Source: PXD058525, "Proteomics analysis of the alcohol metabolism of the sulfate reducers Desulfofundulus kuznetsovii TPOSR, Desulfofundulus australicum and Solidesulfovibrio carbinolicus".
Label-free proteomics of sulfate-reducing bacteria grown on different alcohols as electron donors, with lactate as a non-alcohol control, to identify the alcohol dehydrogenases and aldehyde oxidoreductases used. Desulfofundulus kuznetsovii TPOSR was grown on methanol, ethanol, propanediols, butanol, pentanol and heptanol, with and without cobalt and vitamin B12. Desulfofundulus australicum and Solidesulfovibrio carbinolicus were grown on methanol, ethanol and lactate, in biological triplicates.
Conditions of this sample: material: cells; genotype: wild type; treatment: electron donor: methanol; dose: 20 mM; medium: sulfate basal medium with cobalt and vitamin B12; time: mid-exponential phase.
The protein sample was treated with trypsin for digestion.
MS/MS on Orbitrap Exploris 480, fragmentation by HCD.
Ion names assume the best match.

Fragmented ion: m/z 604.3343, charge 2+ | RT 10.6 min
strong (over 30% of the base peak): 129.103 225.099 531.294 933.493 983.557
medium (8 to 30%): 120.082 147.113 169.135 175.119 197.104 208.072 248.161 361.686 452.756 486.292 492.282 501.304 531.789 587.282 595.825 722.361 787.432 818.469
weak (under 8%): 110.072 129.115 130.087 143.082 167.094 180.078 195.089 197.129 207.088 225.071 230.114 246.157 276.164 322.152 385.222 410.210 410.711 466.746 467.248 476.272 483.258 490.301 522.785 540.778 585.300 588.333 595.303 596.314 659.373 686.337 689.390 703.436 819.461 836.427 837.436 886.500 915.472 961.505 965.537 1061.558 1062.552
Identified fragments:
* 225.099 = b2+
* 983.557 = y11+
* 129.103 = y1-H2O+
* 787.432 = y9+
* 197.104 = a2+
* 147.113 = y1+
* 492.282 = y11++
* 501.304 = y5+
* 169.135 = int(PV-CO)
* 886.500 = y10+
* 588.333 = y6+
* 659.373 = y7+
* 130.087 = y1-NH3+
* 110.072 = imm H
* 197.129 = int(PV)
* 207.088 = b2-H2O+
* 143.082 = int(AA)
* 965.537 = y11-H2O+
* 483.258 = int(PVGAAS)
* 322.152 = b3+
* 230.114 = int(AAS)
ID: SHPVGAASPSGLK
Estimated probability: 90%
Modified residues: none
Matched intensity: 53%
Bonds covered: 7 of 12
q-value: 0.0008
From protein: Malate synthase G (glcB, A0A4P6HMY8)
Location: 247-259